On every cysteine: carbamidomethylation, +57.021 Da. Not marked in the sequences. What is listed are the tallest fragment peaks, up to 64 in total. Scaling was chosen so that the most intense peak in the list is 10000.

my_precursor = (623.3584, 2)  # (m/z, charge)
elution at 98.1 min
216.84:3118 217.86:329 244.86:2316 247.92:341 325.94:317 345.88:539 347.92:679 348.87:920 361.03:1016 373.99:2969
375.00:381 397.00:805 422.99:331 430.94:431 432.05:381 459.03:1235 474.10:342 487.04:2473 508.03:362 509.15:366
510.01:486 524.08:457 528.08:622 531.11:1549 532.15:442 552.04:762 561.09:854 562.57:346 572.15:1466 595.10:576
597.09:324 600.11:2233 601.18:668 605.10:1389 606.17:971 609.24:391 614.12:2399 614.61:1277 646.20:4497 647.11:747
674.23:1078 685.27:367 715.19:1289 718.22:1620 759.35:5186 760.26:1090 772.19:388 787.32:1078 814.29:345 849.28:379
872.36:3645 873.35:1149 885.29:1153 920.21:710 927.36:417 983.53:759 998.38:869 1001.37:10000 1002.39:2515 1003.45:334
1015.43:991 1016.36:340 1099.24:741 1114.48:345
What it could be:
#1 MIEILDGLLTK	0.99
Mods: none
Chemical formula: C56H100N12O17S
Share of listed intensity explained: 71%
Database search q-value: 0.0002
Order taken from the database: T10-K11
Assigned peaks:
216.84	a2
244.86	b2
247.92	y2
361.03	y3
373.99	b3
375.00	b3 M+1
459.03	a4
474.10	y4
487.04	b4
531.11	y5
532.15	y5 M+1
572.15	a5
600.11	b5
601.18	b5 M+1
614.12	p-H2O²⁺
646.20	y6
647.11	y6 M+1
715.19	b6
759.35	y7
760.26	y7 M+1
772.19	b7
872.36	y8
873.35	y8 M+1
885.29	b8
998.38	b9
1001.37	y9
1002.39	y9 M+1
1114.48	y10

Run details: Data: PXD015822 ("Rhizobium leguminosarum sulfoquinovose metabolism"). The sample was obtained from Rhizobium cf. leguminosarum. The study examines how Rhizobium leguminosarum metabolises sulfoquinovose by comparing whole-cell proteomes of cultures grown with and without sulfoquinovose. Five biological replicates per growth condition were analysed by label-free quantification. The sample: material: whole cell lysate; treatment: sulfoquinovose. The sample was digested using trypsin. The instrument in this experiment was LTQ Orbitrap Elite; ions were fragmented by CID. Low-resolution MS/MS; allow 0.5 m/z on fragment masses.